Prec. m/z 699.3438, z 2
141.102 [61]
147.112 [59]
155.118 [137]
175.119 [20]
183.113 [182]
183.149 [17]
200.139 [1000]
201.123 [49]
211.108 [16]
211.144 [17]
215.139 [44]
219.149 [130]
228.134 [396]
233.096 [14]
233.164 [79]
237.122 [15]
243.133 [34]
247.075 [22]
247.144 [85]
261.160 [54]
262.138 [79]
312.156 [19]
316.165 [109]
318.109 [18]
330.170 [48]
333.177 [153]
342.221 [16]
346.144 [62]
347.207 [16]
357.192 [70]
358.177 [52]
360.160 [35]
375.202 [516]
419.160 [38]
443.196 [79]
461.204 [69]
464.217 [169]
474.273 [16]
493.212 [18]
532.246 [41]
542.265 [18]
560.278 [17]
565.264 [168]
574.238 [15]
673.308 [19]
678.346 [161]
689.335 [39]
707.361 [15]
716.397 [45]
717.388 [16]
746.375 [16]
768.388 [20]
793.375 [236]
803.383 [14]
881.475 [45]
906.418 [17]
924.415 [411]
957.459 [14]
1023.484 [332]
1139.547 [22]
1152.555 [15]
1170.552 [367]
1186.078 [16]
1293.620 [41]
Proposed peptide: NLFVMDLTMADK
Est. probability: 0.99
Modifications: none
Chemical formula: C61H100N14O19S2
Theoretical neutral mass: 1396.6731 Da
Intensity explained: 80%
Bonds covered: 10 of 11
Neutral mass: 1396.673 Da
Residues the ladder does not order: N1-L2
What each peak is: 147.112: y1 | 200.139: a2 | 211.108: b2-17 | 215.139: internal LT | 219.149: internal FV-28 | 228.134: b2 | 233.096: internal TM | 233.164: internal LF-28 | 247.075: internal MD | 247.144: internal FV | 261.160: internal LF | 262.138: y2 | 318.109: internal MAD | 333.177: y3 | 346.144: internal VMD | 347.207: a3 | 357.192: b3-18 | 358.177: b3-17 | 360.160: internal MDL | 375.202: b3 | 419.160: internal TMAD | 461.204: internal MDLT | 464.217: y4 | 474.273: b4 | 493.212: internal FVMD | 565.264: y5 | 678.346: y6 | 793.375: y7 | 924.415: y8 | 1023.484: y9 | 1170.552: y10

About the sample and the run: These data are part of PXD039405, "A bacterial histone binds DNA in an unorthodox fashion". Sample details: organism: Bdellovibrio bacteriovorus; material: cells; extract: whole cell extract; method: Q Exactive, HCD, 120 min gradient. Enzyme used for proteolysis: trypsin. Precursors were fragmented using HCD.